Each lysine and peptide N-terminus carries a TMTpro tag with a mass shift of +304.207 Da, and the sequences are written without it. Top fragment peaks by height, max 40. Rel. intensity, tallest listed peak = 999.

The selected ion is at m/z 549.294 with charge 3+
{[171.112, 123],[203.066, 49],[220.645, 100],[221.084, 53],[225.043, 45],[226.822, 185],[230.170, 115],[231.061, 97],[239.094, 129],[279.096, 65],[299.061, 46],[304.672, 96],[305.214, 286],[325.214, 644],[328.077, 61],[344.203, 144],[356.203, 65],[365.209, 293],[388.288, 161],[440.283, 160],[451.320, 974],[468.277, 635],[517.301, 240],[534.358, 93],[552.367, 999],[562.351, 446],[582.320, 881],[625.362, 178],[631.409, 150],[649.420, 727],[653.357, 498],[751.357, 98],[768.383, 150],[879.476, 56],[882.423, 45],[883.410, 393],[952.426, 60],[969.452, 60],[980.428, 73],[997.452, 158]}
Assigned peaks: 451.320: y1, 552.367: y2, 649.420: y3, 325.214: y3^2, 468.277: b1, 582.320: b2, 653.357: b3, 768.383: b4, 883.410: b5, 997.452: b6, 534.358: y2-18, 631.409: y3-18, 751.357: b4-17, 980.428: b6-17, 440.283: a1, 625.362: a3, 969.452: a6, 203.066: internal N(deam)D-28, 231.061: internal N(deam)D, 305.214: intact tag
Top candidate: YNAN(deam)DNPTK
Confidence: 0.95
Other possibilities: none close
Modifications: deamidation on N4; Elemental formula: C59[13C]14H114N14[15N]4O24; Precursor neutral mass: 1644.860 Da; Order not shown by the fragments: none

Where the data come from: Proteins were cut into peptides with trypsin. The measurements were made on Orbitrap Fusion Lumos.